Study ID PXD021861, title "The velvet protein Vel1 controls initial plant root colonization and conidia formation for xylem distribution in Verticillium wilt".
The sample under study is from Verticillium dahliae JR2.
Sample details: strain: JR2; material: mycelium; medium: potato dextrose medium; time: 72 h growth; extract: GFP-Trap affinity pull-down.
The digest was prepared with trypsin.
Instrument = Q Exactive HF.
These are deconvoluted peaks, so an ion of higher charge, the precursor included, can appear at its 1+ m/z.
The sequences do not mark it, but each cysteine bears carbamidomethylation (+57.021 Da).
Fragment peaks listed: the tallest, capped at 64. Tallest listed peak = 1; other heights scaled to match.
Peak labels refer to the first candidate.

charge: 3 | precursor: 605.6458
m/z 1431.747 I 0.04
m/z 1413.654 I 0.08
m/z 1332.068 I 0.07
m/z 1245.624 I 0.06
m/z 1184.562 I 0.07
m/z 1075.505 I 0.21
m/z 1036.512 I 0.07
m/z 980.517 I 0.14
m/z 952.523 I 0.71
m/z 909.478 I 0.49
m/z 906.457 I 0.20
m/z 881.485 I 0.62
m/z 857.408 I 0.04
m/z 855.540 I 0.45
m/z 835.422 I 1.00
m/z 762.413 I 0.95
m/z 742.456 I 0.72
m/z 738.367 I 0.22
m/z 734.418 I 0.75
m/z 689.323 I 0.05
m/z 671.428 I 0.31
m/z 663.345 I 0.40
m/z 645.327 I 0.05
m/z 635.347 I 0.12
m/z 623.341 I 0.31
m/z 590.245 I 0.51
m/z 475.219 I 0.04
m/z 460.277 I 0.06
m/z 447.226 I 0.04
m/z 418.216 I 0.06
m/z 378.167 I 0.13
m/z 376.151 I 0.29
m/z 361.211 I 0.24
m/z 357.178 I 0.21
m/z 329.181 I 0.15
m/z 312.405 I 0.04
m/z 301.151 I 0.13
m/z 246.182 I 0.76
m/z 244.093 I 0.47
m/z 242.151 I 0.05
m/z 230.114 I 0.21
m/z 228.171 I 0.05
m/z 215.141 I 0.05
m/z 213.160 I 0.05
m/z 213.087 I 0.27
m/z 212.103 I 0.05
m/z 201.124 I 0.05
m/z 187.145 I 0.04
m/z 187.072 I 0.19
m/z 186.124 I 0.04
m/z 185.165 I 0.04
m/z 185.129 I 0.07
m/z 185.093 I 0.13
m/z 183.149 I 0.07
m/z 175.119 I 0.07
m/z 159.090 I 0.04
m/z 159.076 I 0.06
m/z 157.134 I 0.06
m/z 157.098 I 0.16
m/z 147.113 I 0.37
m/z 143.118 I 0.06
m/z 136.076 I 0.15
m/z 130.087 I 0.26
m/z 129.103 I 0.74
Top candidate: unassigned
Precursor neutral mass: 1813.916 Da